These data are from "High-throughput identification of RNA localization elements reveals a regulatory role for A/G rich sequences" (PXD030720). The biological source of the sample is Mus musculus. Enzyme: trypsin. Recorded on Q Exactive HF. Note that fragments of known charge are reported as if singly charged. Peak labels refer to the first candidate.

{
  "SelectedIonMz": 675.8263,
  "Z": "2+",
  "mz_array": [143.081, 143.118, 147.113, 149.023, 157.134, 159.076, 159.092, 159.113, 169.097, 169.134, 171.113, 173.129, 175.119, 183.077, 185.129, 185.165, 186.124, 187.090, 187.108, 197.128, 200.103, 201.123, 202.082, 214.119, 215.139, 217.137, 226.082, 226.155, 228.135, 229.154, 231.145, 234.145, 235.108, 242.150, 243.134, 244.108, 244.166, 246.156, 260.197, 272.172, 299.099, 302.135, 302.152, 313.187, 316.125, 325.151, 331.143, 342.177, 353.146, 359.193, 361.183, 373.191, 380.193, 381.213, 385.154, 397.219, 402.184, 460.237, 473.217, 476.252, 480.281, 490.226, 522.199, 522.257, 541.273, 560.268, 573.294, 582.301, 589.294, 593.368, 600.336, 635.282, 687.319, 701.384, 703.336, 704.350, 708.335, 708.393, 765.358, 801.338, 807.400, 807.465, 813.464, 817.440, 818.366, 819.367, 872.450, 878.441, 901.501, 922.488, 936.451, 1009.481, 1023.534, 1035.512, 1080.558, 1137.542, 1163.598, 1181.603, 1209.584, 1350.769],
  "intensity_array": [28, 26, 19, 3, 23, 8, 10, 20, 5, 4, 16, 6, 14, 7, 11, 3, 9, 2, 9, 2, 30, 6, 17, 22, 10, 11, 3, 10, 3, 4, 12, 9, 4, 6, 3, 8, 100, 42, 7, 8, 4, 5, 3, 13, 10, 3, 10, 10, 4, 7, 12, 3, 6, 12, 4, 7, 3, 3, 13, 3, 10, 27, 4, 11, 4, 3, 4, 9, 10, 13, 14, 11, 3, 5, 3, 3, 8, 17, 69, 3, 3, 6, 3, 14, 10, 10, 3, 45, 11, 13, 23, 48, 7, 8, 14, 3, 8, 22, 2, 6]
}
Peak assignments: y1 = 147.113, y2 = 244.166, y3 = 359.193, y4 = 522.257, y5 = 708.335, y6 = 765.358, y7 = 878.441, y8 = 1009.481, y9 = 1137.542, b2 = 143.081, b3 = 214.119, b4 = 342.177, b5 = 473.217, y2-H2O = 226.155, y9-H2O++ = 560.268, b4-NH3 = 325.151, a3 = 186.124, MIG internal = 302.152, AQM internal = 331.143, QMI internal = 373.191, AAQM internal = 402.184, GWYD internal = 522.199, immonium W = 159.092
Possible peptides:
#1 AAAQMIGWYDPK (very high)
Modifications: none
Calculated mass: 1349.6438 Da
Bonds covered: 10 of 11
Species: Mus musculus
Measured neutral mass: 1349.638 Da
Specificity: one end was not made by the enzyme
Order not fixed by the main ion series: none